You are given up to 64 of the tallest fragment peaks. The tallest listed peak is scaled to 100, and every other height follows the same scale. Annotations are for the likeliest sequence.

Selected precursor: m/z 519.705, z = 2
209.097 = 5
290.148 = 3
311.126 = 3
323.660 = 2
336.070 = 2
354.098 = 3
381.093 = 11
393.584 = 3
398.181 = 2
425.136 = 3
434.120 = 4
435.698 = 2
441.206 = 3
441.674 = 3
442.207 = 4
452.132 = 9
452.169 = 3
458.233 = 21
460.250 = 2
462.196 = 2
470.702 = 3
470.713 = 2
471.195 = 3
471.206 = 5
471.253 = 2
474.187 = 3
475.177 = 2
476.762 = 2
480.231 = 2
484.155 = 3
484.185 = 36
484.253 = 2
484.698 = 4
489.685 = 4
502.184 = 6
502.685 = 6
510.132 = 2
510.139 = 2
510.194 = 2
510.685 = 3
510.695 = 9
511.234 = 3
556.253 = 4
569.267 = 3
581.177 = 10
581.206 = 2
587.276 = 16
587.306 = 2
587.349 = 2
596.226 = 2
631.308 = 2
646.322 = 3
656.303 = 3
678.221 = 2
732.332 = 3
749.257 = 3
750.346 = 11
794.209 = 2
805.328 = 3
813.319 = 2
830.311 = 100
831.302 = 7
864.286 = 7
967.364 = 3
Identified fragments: 290.148 -> y2 +DR; 458.233 -> y4 +PA; 587.276 -> y5 +E; 830.311 -> y6 +Y[+79.9663]; 967.364 -> y7 +H; 484.185 -> y7++; 452.132 -> b3 +AHY[+79.9663]; 581.177 -> b4 +E; 678.221 -> b5 +P; 749.257 -> b6 +A; 864.286 -> b7 +D; 441.206 -> y4-NH3; 569.267 -> y5-H2O; 475.177 -> y7-H2O++; 434.120 -> b3-H2O; 470.713 -> prec-H3PO4++; 510.695 -> prec-H2O++; 381.093 -> internal HY[+79.9663]; 510.139 -> internal HY[+79.9663]E
Assignment: AHY[+79.9663]EPADR (confident)
Modified residues: phosphorylation on Y3
Chemical formula: C41H60N13O17P
Calculated monoisotopic mass: 1037.3968 Da
Matched intensity: 63%
Source protein: Mitogen-activated protein kinase kinase kinase kinase 4 (MAP4K4, O95819)
Measured neutral mass: 1037.395 Da

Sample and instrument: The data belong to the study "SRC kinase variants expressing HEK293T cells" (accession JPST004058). Sample organism: Homo sapiens. Recorded for this sample: strain: HEK293T; material: cell lysate; extract: TiO2 phosphopeptide enrichment. Digestion: trypsin.